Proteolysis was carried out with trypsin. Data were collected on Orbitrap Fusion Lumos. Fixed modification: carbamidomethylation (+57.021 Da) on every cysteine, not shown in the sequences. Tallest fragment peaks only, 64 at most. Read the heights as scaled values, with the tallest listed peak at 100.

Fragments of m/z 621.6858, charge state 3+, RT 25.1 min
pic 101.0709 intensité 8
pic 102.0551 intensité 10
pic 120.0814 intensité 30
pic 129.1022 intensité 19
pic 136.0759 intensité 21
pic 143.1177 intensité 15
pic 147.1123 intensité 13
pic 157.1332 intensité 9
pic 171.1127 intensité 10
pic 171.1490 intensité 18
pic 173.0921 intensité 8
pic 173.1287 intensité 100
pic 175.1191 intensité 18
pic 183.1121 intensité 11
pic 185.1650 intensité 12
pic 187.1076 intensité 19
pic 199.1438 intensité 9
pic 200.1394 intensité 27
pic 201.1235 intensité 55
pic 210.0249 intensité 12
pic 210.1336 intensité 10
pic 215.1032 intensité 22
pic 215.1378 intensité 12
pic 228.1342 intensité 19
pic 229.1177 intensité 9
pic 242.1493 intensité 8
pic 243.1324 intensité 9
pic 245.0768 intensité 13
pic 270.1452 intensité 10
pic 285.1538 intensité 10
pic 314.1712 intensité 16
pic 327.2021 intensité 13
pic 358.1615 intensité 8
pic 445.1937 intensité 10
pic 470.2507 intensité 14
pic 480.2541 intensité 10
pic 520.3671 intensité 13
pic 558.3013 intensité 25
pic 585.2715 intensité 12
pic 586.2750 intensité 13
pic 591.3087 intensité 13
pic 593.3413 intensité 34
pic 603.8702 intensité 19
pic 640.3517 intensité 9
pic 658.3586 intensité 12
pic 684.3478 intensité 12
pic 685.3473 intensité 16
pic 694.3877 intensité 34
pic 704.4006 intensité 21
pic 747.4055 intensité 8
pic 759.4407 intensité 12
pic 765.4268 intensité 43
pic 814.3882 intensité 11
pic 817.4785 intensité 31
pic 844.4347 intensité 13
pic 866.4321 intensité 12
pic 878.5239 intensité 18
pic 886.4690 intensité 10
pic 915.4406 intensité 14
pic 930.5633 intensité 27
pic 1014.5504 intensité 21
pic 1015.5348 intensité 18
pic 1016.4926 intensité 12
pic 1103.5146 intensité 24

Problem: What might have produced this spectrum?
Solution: VVQMTVIDVLATGFTLR [99%]

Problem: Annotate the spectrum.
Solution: 101.0709 = immonium Q; 120.0814 = immonium F; 171.1490 = a2; 175.1191 = y1; 199.1438 = b2; 327.2021 = b3; 593.3413 = y5; 640.3517 = b6-H2O; 658.3586 = b6; 694.3877 = y6; 765.4268 = y7; 886.4690 = b8
Likely interfering peptide: DVVILLDSITR/2 at m/z 622.37, with 215.1032 = b2; 314.1712 = b3; 591.3087 = y5; 817.4785 = y7; 930.5633 = y8